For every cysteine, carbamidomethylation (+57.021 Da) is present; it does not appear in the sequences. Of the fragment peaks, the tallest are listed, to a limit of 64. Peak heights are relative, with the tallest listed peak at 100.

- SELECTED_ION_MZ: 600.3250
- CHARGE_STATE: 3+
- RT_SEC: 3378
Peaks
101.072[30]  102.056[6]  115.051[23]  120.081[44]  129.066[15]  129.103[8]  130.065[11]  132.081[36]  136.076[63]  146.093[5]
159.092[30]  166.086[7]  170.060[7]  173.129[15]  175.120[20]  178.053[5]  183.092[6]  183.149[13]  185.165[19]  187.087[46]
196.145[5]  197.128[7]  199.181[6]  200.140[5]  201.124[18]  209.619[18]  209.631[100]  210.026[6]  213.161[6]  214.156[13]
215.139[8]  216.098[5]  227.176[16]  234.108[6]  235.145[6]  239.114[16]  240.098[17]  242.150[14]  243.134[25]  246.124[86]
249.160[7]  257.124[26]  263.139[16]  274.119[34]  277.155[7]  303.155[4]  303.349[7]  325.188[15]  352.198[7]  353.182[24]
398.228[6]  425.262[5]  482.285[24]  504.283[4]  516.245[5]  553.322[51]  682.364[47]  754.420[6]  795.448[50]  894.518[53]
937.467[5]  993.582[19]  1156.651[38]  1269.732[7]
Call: SWQQIYVVLEAGHLR - 0.98
Elemental formula: C83H127N23O22 | Matched intensity: 59% | Neutral mass: 1797.953 Da | Order not shown by the fragments: S1-W2, H13-L14
Marked peaks:
101.072: Imm-Q
102.056: Imm-E
129.066: int AG
136.076: Imm-Y
159.092: Imm-W
175.120: y(1)
185.165: int VL-CO
213.161: int VL
214.156: int QI-CO
215.139: int LE-CO
235.145: int YV-CO
242.150: int QI
243.134: int LE
246.124: a(2)
249.160: int IY-CO
257.124: int QQ
263.139: int YV
274.119: b(2)
277.155: int IY
398.228: y(7) 2+
425.262: y(3)
482.285: y(4)
504.283: int QIYV
553.322: y(5)
682.364: y(6)
754.420: y(13)-H2O 2+
795.448: y(7)
894.518: y(8)
993.582: y(9)
1156.651: y(10)
1269.732: y(11)

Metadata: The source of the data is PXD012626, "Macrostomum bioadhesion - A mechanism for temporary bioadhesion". The biological material was derived from Macrostomum lignano. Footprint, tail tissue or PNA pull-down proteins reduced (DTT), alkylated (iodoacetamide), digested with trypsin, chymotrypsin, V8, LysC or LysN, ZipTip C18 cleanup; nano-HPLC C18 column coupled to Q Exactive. Conditions of this sample: strain: DV1; material: tail tissue; extract: deglycosylated. enzyme=trypsin. For these measurements the instrument was Q Exactive and fragmentation was done by HCD.